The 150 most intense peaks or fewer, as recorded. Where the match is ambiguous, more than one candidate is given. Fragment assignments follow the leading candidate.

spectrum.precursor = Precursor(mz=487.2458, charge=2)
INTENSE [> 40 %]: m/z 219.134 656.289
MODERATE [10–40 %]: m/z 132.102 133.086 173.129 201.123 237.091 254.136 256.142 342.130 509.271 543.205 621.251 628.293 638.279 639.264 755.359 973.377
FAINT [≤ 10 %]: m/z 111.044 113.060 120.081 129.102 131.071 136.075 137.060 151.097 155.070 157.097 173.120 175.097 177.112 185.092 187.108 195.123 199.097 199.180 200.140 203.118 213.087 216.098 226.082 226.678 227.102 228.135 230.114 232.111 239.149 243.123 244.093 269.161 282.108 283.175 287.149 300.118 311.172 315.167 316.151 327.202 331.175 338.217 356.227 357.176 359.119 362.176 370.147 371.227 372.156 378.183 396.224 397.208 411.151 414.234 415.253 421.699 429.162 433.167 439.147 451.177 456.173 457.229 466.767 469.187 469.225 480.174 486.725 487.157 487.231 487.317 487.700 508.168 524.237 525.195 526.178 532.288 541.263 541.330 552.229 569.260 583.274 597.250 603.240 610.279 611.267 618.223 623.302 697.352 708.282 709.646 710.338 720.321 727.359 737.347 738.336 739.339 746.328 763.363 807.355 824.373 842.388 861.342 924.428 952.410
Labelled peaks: 132.102: y1, 219.134: y2, 185.092: b2, 300.118: b3, 429.162: b4, 543.205: b5, 656.289: b6, 755.359: b7, 842.388: b8, 201.123: y2-H2O, 282.108: b3-H2O, 411.151: b4-H2O, 525.195: b5-H2O, 526.178: b5-NH3, 638.279: b6-H2O, 639.264: b6-NH3, 737.347: b7-H2O, 738.336: b7-NH3, 824.373: b8-H2O, 157.097: a2, 628.293: a6, 727.359: a7, 187.108: internal VS, 200.140: internal NL-CO, 213.087: internal PD, 216.098: internal EN-CO, 226.082: internal EN-H2O, 228.135: internal NL, 244.093: internal EN, 327.202: internal NLV, 342.130: internal PDE, 357.176: internal ENL, 359.119: internal DEN, 414.234: internal NLVS, 456.173: internal PDEN, 569.260: internal PDENL, 739.339: b7-NH3 isotope
Peptide call: SPDENLVSL
Probability: 99%
Mods: none
Molecular formula: C41H68N10O17
Mass error: +0.7 ppm
Protein: Protein FAM219B (FAM219B, Q5XKK7)
Organism: Homo sapiens
Precursor neutral mass: 972.477 Da

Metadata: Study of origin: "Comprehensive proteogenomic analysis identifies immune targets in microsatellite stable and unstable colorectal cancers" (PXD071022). The sample was obtained from Homo sapiens. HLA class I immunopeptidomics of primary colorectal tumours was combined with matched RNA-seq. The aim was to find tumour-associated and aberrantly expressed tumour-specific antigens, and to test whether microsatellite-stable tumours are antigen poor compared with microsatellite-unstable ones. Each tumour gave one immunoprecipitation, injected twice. The sample: material: primary tumor tissue (rectum); clinical group: rectum adenocarcinoma; extract: HLA class I peptides (W6/32 immunoprecipitation). No protease was added before measurement. Mass spectrometer: Orbitrap Ascend.